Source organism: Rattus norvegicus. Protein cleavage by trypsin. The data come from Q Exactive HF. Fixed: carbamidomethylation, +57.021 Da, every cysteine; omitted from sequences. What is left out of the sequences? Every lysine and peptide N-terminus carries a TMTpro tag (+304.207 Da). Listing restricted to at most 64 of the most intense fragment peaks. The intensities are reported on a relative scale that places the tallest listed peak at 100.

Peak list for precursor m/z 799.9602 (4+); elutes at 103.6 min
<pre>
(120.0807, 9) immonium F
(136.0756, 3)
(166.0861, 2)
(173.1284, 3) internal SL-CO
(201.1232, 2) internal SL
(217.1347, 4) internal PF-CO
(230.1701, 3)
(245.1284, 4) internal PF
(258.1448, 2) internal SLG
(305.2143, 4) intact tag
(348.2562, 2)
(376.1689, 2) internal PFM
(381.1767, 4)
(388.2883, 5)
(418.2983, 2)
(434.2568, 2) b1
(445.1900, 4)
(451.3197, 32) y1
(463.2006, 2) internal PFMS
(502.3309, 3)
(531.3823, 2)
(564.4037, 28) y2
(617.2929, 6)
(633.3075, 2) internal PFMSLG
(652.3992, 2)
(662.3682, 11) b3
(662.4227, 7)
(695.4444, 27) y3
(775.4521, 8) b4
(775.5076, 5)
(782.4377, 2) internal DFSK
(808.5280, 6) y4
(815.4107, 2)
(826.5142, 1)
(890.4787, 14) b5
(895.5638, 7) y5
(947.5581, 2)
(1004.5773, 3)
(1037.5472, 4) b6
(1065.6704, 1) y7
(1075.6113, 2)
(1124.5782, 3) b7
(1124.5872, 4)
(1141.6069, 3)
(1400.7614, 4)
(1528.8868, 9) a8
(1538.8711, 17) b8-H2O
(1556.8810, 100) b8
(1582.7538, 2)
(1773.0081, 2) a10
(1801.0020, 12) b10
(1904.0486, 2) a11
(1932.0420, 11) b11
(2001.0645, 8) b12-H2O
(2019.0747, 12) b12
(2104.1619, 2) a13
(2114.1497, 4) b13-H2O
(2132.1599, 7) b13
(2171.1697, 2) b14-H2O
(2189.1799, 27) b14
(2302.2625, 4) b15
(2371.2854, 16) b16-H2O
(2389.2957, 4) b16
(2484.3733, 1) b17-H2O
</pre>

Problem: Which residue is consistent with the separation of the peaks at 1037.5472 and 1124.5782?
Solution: Here the gap is 87.0310, a match for serine (S) with its residue mass of 87.0320.

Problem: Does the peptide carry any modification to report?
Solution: No reportable modification.

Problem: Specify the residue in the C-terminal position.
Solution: Lysine, K.

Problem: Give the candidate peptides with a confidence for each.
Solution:
  EEVIDFSKPFMSLGISIMIK: near certain, 99%

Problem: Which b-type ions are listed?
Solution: b1, b3, b4, b5, b6, b7, b8, b10, b11, b12, b13, b14, b15 and b16.